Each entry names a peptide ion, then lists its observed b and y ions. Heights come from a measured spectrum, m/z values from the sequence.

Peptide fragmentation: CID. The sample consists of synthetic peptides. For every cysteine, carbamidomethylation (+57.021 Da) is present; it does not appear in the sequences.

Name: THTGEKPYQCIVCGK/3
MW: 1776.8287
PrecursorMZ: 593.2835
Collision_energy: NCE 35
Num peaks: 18
204.1343 1 y2
239.1139 25 b2
340.1616 4 b3
364.1649 4 y3
463.2333 4 y4
514.2386 1 y8++
526.2256 1 b5
562.7650 13 y9++
576.3174 8 y5
626.8125 7 y10++
654.3206 1 b6
658.3086 2 b11++
719.8445 50 y12++
736.3480 7 y6
770.3683 100 y13++
816.3689 4 b14++
864.4066 2 y7
1124.5227 6 y9

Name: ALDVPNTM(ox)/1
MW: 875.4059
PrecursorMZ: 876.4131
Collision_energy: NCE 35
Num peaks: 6
267.1009 3 y2
478.1966 100 y4
577.2650 5 y5
610.3195 1 b6
692.2920 1 y6
711.3672 5 b7

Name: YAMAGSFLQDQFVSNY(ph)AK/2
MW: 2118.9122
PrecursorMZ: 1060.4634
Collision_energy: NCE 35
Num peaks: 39
366.1482 3 b3
437.1853 3 b4
461.1796 12 y3
494.2068 4 b5
575.2225 12 y4
576.2421 4 y9++
581.2388 3 b6
640.2714 2 y10++
662.2545 100 y5
696.8134 3 y11++
728.3073 6 b7
761.3229 34 y6
770.3476 9 y12++
813.8636 4 y13++
841.3913 10 b8
842.3743 11 y14++
877.8929 28 y15++
908.3914 37 y7
943.4131 34 y16++
969.4499 19 b9
978.9317 5 y17++
1036.4500 7 y8
1084.4768 14 b10
1151.4769 48 y9
1212.5354 10 b11
1279.5354 6 y10
1359.6038 12 b12
1392.6195 38 y11
1458.6722 36 b13
1539.6880 20 y12
1545.7042 5 b14
1626.7200 9 y13
1659.7472 5 b15
1683.7415 18 y14
1754.7786 4 y15
1885.8190 2 y16
1902.7769 3 b16
1956.8562 1 y17
1973.8140 3 b17

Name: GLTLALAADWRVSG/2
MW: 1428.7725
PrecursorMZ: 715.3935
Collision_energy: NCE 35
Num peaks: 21
262.1397 6 y3
385.2445 1 b4
418.2408 17 y4
456.2816 8 b5
523.2749 3 y10++
569.3657 23 b6
579.8170 9 y11++
584.8273 63 b11++
604.3202 36 y5
630.3408 4 y12++
634.3615 100 b12++
640.4028 50 b7
677.8775 93 b13++
686.8828 7 y13++
790.3842 44 y7
826.4669 15 b9
861.4213 46 y8
974.5054 24 y9
1012.5462 12 b10
1168.6473 27 b11
1267.7157 11 b12

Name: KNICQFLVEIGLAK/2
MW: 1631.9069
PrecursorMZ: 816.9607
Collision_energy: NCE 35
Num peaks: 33
243.1452 2 b2
331.2340 3 y3
356.2292 22 b3
388.2554 32 y4
452.7391 1 b7++
501.3395 30 y5
502.2733 7 b8++
516.2599 11 b4
566.7946 2 b9++
623.3367 3 b10++
630.3821 49 y6
639.3497 4 y11++
644.3185 15 b5
651.8474 6 b11++
695.8918 4 y12++
708.3894 5 b12++
729.4505 32 y7
743.9080 11 b13++
752.9133 5 y13++
791.3868 22 b6
842.5346 32 y8
904.4709 18 b7
989.6030 31 y9
1003.5394 27 b8
1117.6616 21 y10
1132.5819 15 b9
1245.6660 22 b10
1277.6923 100 y11
1302.6875 7 b11
1390.7762 6 y12
1415.7715 7 b12
1486.8086 8 b13
1504.8192 2 y13

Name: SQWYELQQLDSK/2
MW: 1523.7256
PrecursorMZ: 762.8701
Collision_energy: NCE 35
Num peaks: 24
216.0979 6 b2
234.1448 17 y2
349.1718 44 y3
359.6901 1 y6++
402.1772 44 b3
416.2322 1 y7++
462.2558 37 y4
562.2852 2 y9++
565.2405 33 b4
590.3144 62 y5
655.3248 55 y10++
694.2831 27 b5
718.3730 74 y6
719.3541 44 y11++
807.3672 34 b6
831.4570 56 y7
935.4258 34 b7
960.4996 90 y8
1063.4844 33 b8
1123.5630 100 y9
1176.5684 56 b9
1291.5953 40 b10
1309.6423 93 y10
1378.6273 10 b11

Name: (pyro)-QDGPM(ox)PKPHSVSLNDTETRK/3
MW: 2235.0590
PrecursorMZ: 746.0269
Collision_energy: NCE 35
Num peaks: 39
303.2139 11 y2
317.6796 4 y5++
381.1405 17 b4
404.2616 54 y3
425.6918 2 b8++
432.2145 7 y7++
488.7565 9 y8++
494.2213 35 b9++
528.1759 89 b5
532.2725 50 y9++
533.3042 17 y4
537.7373 59 b10++
581.8068 7 y10++
587.2715 20 b11++
625.2286 35 b6
630.7875 48 b12++
634.3519 78 y5
687.3295 15 b13++
693.8522 7 y12++
749.3788 4 y6
753.3236 2 b7
801.8645 93 b15++
806.4261 7 y14++
850.3763 9 b8
854.9525 100 y15++
863.4218 93 y7
916.9096 33 b17++
928.4702 4 y16++
976.5058 37 y8
987.4353 20 b9
1005.5073 9 y18++
1045.4840 28 b19++
1063.5378 87 y9
1074.4673 7 b10
1162.6062 17 y10
1173.5358 9 b11
1249.6383 15 y11
1260.5677 11 b12
1373.6519 2 b13

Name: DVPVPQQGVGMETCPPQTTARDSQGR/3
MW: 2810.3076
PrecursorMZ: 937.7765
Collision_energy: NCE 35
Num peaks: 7
657.3315 6 y12++
946.4229 6 y17++
1024.4679 9 y19++
1088.4971 3 y20++
1201.0529 100 y22++
1250.5870 3 y23++
1299.1134 21 y24++

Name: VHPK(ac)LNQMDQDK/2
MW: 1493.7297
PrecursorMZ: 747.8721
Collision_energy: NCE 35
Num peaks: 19
237.1346 14 b2
390.1983 2 y3
504.2929 2 b4
505.2253 2 y4
617.3770 3 b5
629.8085 99 y10++
636.2657 2 y5
674.8193 3 b11++
698.3379 8 y11++
731.4199 2 b6
859.4785 2 b7
878.3672 5 y7
990.5189 2 b8
991.4513 7 y8
1105.5459 5 b9
1161.5569 2 y9
1233.6045 2 b10
1258.6096 100 y10
1348.6315 3 b11

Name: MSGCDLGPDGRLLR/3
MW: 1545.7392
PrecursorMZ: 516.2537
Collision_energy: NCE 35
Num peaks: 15
219.0798 5 b2
307.7085 12 y5++
401.2871 2 y3
413.7483 3 y7++
436.1319 1 b4
442.2591 19 y8++
498.8011 21 y9++
551.1589 4 b5
556.3146 10 y10++
557.3882 2 y4
636.3299 6 y11++
664.8406 80 y12++
686.8210 1 b13++
708.3566 100 y13++
933.3441 2 b9

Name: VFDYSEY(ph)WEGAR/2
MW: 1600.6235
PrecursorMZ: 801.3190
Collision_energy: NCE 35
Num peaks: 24
246.1561 2 y2
247.1441 4 b2
303.1775 19 y3
362.1711 28 b3
431.1682 7 y6++
432.2201 13 y4
495.6895 2 y7++
525.2344 10 b4
539.2055 8 y8++
612.2664 7 b5
618.2994 31 y5
620.7372 12 y9++
741.3090 12 b6
751.7849 35 y11++
861.3291 41 y6
984.3387 15 b7
990.3717 33 y7
1077.4037 100 y8
1170.4180 11 b8
1240.4670 29 y9
1299.4606 22 b9
1355.4940 39 y10
1356.4821 19 b10
1427.5192 13 b11

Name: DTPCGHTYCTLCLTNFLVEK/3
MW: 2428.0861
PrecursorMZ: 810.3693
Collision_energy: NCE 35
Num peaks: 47
244.6576 6 y4++
276.1554 19 y2
314.1347 2 b3
318.1918 2 y5++
334.6265 2 b6++
375.2238 39 y3
385.1503 1 b7++
425.7371 3 y7++
466.6820 1 b8++
474.1653 2 b4
482.2791 6 y8++
488.3079 23 y4
531.1868 3 b5
546.6973 7 b9++
562.2944 21 y9++
597.2211 20 b10++
618.8365 13 y10++
635.3763 36 y5
653.7632 91 b11++
668.2457 11 b6
669.3603 10 y11++
733.7785 51 b12++
749.4192 57 y6
769.2933 24 b7
790.3206 86 b13++
830.9073 6 y13++
840.8444 39 b14++
850.4669 73 y7
881.4312 18 y14++
897.8658 28 b15++
932.3567 14 b8
963.5510 58 y8
971.4000 50 b16++
978.4713 10 y16++
1027.9421 100 b17++
1058.4867 13 y17++
1077.4763 83 b18++
1092.3873 12 b9
1107.0131 23 y18++
1123.5817 81 y9
1141.9976 43 b19++
1157.5369 2 y19++
1193.4351 9 b10
1236.6656 3 y10
1306.5190 13 b11
1337.7134 2 y11
1466.5497 2 b12

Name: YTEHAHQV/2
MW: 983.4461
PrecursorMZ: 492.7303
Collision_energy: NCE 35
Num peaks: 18
227.6241 23 y4++
246.1448 12 y2
265.1183 10 b2
266.1135 2 b4++
296.1535 2 y5++
360.6748 14 y6++
370.1616 2 b6++
383.2037 12 y3
394.1609 3 b3
411.1987 21 y7++
434.1908 100 b7++
454.2408 22 y4
531.2198 9 b4
591.2997 22 y5
602.2569 10 b5
720.3423 28 y6
739.3158 53 b6
821.3900 5 y7

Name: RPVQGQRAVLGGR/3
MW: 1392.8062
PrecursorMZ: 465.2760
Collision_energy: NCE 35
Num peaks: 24
175.1190 5 y1
201.6266 3 y4++
232.1404 2 y2
251.1608 2 y5++
254.1611 3 b2
289.1619 12 y3
353.2296 5 b3
364.7299 3 y7++
402.2459 25 y4
411.7383 33 b7++
447.2568 17 b8++
457.2700 27 y9++
481.2881 8 b4
496.7910 9 b9++
501.3144 16 y5
521.2993 12 y10++
538.3096 5 b5
553.3331 19 b10++
570.8334 6 y11++
572.3515 27 y6
581.8438 12 b11++
610.3546 41 b12++
619.3598 100 y12++
666.3682 5 b6